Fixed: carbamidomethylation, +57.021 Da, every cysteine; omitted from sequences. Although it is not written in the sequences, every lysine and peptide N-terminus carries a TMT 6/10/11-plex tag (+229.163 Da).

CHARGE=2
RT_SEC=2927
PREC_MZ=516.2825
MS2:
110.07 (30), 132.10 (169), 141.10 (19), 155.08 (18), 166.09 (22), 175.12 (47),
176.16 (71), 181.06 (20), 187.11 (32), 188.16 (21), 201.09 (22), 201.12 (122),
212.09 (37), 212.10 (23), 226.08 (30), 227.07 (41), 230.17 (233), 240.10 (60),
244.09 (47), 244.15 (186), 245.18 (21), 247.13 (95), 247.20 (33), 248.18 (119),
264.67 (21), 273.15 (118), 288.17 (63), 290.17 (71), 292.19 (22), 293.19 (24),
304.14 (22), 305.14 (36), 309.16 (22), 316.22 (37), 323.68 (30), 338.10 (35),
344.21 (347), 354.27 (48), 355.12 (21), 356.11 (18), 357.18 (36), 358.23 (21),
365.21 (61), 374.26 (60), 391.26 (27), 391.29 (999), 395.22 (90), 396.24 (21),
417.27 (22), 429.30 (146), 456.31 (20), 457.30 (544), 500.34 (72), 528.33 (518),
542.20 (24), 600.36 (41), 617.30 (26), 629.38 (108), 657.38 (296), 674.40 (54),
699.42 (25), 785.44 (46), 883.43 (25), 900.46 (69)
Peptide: NLAEQDI - confident, 99%
Modifications: only the fixed ones
Formula: C41[13C]4H75N10[15N]O16
Monoisotopic mass: 1030.5498 Da
Intensity explained: 48%
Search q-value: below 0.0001
From protein: Allophycocyanin, beta subunit (apcF, O50209)
Residues: 163-169
Organism: Synechococcus elongatus
Residues the ladder does not order: none
Peak assignments: 132.10: y1 | 201.09: internal AE | 230.17: intact tag | 244.09: internal QD | 247.13: y2 | 316.22: a1 | 344.21: b1 | 357.18: y3-H2O | 429.30: a2 | 457.30: b2 | 500.34: a3 | 528.33: b3 | 629.38: a4 | 657.38: b4 | 785.44: b5 | 883.43: b6-NH3 | 900.46: b6

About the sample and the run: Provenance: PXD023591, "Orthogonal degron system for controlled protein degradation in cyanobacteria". Derived from Synechococcus elongatus PCC 7942 = FACHB-805. Experimental condition: strain: PCC 7942; method: TMT labelling, nanoLC-MS/MS Q Exactive HF-X, HCD DDA; mixed conditions: uninduced, 2 h induced, 4 h induced degron system (3 replicates each). Digested with trypsin.